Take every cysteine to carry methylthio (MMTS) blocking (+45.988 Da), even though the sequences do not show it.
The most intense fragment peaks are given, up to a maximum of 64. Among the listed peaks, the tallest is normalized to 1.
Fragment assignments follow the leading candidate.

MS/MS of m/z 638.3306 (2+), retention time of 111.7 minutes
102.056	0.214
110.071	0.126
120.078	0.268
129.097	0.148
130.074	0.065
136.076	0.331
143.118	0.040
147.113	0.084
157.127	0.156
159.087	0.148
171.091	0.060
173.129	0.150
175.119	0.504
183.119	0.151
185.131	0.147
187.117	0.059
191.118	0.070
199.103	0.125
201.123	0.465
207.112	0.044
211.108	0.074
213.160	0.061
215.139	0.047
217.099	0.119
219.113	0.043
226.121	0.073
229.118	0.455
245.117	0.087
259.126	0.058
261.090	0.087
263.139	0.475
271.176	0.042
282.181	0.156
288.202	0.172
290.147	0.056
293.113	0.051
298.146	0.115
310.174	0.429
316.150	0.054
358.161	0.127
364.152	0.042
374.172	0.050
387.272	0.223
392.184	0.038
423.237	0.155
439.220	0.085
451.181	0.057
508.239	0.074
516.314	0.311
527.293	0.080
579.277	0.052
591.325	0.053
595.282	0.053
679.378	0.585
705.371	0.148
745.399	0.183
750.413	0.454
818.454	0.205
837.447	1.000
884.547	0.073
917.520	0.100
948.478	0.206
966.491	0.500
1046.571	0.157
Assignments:
y1 175.119
y2 288.202
y3 387.272
y4 516.314
y5 679.378
y6 750.413
y7 837.447
y8 966.491
b2 211.108
b3 310.174
b4 439.220
y2-NH3 271.176
y8-H2O 948.478
b5-H2O 508.239
b6-H2O 579.277
a3 282.181
internal VE-CO 201.123
internal VI 213.160
internal VE 229.118
internal YE 293.113
internal VES 316.150
internal AYE 364.152
internal YEV-H2O 374.172
internal YEV 392.184
internal ESAY 451.181
imm. E 102.056
imm. Y 136.076
Possible identities:
* [Gln->pyro-Glu]-QVVESAYEVIR (0.99)
Modified residues: cyclisation to pyroglutamate on the N-terminus
Precursor error: -3.1 ppm
Explained intensity: 61%
Protein: L-lactate dehydrogenase B chain (LDHB, P00337)
Residues: 233-243
Measured neutral mass: 1274.647 Da
Stretches of unproven order: Q1-V2

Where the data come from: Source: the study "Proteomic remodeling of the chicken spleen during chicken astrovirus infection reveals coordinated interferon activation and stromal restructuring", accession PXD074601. organism=Gallus gallus. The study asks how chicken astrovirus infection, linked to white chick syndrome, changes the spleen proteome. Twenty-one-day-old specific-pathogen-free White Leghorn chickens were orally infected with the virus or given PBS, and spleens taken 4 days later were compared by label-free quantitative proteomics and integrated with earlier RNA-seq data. Experimental condition: strain: specific-pathogen-free White Leghorn; material: spleen; time: 4 days post-infection. The enzyme used for digestion was trypsin. Spectra were acquired on Q Exactive.